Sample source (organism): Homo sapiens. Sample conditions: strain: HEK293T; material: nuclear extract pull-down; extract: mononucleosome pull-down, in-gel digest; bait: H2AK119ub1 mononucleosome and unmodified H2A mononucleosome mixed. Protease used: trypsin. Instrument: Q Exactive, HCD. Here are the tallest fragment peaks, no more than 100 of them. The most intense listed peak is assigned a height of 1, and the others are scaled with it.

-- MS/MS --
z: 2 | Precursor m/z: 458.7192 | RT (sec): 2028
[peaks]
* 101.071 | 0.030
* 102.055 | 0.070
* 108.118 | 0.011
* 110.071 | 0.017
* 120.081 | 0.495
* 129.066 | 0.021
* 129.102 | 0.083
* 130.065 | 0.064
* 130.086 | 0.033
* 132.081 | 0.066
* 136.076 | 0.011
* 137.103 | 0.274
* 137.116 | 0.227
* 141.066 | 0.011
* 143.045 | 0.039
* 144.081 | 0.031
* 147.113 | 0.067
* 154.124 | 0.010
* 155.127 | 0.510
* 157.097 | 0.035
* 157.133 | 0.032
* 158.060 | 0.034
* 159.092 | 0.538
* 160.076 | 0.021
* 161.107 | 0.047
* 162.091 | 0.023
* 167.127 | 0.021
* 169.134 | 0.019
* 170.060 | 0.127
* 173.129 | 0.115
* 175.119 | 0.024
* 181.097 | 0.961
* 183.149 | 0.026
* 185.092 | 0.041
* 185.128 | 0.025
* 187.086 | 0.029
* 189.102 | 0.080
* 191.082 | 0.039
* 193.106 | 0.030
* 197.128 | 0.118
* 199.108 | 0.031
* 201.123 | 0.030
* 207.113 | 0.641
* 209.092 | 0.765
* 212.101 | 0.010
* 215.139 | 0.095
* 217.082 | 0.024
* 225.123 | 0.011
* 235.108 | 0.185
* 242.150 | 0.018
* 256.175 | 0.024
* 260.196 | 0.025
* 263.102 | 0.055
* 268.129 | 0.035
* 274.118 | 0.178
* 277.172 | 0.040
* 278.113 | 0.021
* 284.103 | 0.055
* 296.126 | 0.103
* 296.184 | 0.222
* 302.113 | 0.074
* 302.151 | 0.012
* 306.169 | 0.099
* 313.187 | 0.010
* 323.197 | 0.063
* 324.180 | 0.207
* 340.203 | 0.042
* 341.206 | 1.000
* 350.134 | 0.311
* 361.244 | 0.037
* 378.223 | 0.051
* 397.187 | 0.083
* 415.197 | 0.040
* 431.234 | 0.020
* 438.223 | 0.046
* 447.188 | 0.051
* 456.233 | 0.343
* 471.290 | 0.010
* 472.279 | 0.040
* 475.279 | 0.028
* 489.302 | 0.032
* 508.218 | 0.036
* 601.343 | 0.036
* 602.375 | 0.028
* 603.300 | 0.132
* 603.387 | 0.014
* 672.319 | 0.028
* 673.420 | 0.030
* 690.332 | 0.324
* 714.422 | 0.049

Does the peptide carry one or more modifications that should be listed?
Yes, modified as follows: a heavy SILAC label on K7.

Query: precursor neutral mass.
The neutral mass is 915.424 Da, from (m/z − 1.00728) × 2.

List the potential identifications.
- EPSFDWK[Label:13C(6)15N(2)] (prob. 0.99)

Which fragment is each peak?
a1 (102.055) | imm. F (120.081) | y1-H2O (137.116) | y1 (155.127) | internal PS-CO (157.097) | imm. W (159.092) | internal PS (185.092) | a2 (199.108) | internal SF-CO (207.113) | b2-H2O (209.092) | internal SF (235.108) | internal FD (263.102) | internal DW-CO (274.118) | b3-H2O (296.126) | internal DW (302.113) | y4++ (302.151) | y2-H2O (323.197) | y2-NH3 (324.180) | y2 (341.206) | internal SFD (350.134) | y3-H2O (438.223) | internal PSFD (447.188) | y3 (456.233) | y4 (603.300) | y5-H2O (672.319) | y5 (690.332)

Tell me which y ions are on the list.
y1, y2, y3, y4 and y5.

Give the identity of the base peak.
m/z 341.206 is y2: the last 2 residues (WK), charge 1+.

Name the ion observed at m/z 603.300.
m/z 603.300 = y4; the last 4 residues (FDWK), charge 1+.